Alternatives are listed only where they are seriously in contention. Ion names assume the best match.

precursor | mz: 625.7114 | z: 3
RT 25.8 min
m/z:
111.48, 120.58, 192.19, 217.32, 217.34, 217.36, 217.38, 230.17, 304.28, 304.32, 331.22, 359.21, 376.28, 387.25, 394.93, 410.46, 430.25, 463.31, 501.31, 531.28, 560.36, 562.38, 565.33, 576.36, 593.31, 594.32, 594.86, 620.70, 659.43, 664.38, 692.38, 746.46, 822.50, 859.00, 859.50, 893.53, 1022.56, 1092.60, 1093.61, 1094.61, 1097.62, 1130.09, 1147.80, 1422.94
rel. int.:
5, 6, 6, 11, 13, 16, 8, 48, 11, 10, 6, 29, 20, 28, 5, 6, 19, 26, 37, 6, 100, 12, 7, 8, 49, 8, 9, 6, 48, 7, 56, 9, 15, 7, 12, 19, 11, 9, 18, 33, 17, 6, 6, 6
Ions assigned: cleaved tag at 230.17; y1+ at 376.28; b3++ at 387.25; y2+ at 463.31; b5++ at 501.31; y3+ at 562.38; b6++ at 565.33; y4+ at 659.43; y5+ at 746.46
Best match: [+229.1629]-K[+229.1629]ADIDQSPVSK[+229.1629] (99%)
Mods: a TMT 6/10/11-plex tag on the N-terminus, a TMT 6/10/11-plex tag on K1 and a TMT 6/10/11-plex tag on K11
Elemental formula: C74[13C]12H146N17[15N]3O25
Precursor error: +2.2 ppm
Bonds covered: 7 of 10
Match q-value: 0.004
From protein: Peptidyl-prolyl cis-trans isomerase G (Ppig, O55035)
Position in protein: 679-689
Species: Rattus norvegicus
Measured neutral mass: 1874.112 Da
Order taken from the database: K1-D3, I4-D5

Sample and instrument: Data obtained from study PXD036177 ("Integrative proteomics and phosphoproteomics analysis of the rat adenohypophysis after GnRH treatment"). The sample was prepared from Rattus norvegicus. Experimental condition: material: adenohypophysis; multiplexed conditions: negative control and GnRH (gonadorelin) treated. Enzymatic digestion was performed using trypsin. Run on Q Exactive HF, fragmented with HCD.